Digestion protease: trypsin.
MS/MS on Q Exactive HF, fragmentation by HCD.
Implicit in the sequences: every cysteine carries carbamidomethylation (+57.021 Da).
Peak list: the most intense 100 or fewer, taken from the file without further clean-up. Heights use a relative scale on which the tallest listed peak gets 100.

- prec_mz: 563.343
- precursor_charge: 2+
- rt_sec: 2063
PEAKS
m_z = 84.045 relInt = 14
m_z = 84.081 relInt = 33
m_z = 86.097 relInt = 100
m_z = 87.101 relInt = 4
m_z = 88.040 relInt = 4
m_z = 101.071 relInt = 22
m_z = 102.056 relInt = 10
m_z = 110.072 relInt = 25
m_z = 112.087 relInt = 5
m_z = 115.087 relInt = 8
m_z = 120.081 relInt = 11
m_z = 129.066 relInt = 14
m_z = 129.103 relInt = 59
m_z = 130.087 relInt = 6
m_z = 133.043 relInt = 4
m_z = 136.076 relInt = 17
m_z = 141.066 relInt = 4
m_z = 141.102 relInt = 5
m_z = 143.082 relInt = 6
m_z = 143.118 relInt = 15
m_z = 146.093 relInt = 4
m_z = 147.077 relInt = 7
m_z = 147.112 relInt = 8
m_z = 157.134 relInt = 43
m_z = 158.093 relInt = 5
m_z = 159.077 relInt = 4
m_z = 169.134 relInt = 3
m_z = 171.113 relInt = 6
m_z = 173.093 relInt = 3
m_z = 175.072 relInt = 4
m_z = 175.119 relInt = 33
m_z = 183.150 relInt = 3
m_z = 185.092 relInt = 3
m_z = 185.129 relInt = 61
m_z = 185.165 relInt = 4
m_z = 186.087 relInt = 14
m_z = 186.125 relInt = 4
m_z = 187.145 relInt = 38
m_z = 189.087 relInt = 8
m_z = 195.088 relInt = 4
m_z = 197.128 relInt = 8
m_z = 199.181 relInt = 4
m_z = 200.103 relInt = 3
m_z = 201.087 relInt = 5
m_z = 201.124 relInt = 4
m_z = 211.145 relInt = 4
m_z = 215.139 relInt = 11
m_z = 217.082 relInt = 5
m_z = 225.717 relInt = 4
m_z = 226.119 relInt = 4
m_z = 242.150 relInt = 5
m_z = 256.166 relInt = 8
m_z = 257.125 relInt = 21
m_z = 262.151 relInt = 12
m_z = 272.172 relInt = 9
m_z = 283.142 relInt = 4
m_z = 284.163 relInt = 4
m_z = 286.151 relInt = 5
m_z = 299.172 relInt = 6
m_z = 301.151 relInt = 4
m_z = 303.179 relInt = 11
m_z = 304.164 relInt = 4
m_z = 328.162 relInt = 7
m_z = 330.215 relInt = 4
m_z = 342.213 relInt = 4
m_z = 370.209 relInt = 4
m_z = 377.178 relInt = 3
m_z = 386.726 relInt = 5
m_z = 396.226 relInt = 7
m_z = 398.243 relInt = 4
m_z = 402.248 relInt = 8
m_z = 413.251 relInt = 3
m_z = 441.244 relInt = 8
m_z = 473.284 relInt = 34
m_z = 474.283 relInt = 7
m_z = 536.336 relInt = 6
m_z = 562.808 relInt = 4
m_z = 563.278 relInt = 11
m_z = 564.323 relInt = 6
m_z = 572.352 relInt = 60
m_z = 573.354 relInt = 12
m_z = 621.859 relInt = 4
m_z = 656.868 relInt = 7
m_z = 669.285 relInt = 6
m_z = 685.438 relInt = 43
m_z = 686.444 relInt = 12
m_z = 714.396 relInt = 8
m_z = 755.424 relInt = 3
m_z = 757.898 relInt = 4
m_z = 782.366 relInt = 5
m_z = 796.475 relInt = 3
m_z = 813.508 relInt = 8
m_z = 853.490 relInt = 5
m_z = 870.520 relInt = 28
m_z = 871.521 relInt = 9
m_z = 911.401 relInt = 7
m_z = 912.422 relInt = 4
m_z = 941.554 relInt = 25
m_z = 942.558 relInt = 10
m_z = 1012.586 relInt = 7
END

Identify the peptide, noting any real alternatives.
LAAGQIVAVQR (confident)

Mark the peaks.
ion	m/z
Q-NH3 immonium	84.045
L/I immonium	86.097
L/I immonium iso1	87.101
Q immonium	101.071
R-NH3 immonium	112.087
AA-CO internal	115.087
AG internal	129.066
AA internal	143.082
VA-CO internal	143.118
a2	157.134
y1-NH3	158.093
VA internal	171.113
y1	175.119
b2	185.129
GQ internal	186.087
AAG internal	200.103
QI internal	242.150
b3	256.166
AGQ internal	257.125
y2-NH3	286.151
GQI internal	299.172
y2	303.179
AAGQ internal	328.162
AGQI internal	370.209
GQIV internal	398.243
y3	402.248
a5	413.251
b5	441.244
y4	473.284
y5	572.352
y5 iso1	573.354
y6	685.438
y6 iso1	686.444
y7-NH3	796.475
y7	813.508
y8-NH3	853.490
y8	870.520
y8 iso1	871.521
y9	941.554
y9 iso1	942.558
y10	1012.586

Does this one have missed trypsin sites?
It has none.

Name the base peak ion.
For m/z 86.097, the assignment is L/I immonium: the immonium ion of leucine or isoleucine.

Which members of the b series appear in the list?
b2, b3 and b5.